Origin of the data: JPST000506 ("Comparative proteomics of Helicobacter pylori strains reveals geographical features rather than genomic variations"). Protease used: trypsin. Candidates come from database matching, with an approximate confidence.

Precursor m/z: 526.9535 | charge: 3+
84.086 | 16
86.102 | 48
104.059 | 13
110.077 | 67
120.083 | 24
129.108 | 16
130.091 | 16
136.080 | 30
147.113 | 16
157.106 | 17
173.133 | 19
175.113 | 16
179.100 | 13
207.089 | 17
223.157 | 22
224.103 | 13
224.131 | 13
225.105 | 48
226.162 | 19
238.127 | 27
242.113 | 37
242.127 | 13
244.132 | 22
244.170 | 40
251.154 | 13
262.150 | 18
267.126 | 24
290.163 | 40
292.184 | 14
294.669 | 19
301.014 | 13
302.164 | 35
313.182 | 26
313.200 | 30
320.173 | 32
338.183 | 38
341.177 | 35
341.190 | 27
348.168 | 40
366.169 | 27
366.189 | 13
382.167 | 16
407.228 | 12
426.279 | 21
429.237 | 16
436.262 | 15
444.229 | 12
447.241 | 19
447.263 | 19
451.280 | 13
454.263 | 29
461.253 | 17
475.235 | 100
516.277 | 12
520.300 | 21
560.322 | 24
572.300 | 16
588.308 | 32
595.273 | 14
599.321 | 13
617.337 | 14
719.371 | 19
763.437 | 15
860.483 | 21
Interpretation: HSLHLMPSGVLYPK
Assignment confidence: 0.99
Formula: C73H115N19O18S | Error: -0.1 ppm | Backbone bonds with an ion: 10 of 13 | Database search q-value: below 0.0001 | Source protein: Adenylosuccinate synthetase (purA, P56137) | Residues: 49-62 | Protein's organism: Helicobacter pylori | Precursor neutral mass: 1577.839 Da
Annotation: y1-NH3 (130.091), y1 (147.113), b2-H2O (207.089), int(PSG-H2O) (224.103), b2 (225.105), b4²⁺ (238.127), int(PSG) (242.113), int(SGV) (244.132), y2 (244.170), b5²⁺ (294.669), b3-H2O (320.173), b3 (338.183), int(PSGV) (341.177), y3 (407.228), a4 (447.241), int(PSGVL) (454.263), b4 (475.235), y4 (520.300), b5 (588.308), int(PSGVLY) (617.337), b6 (719.371), y7 (763.437), y8 (860.483)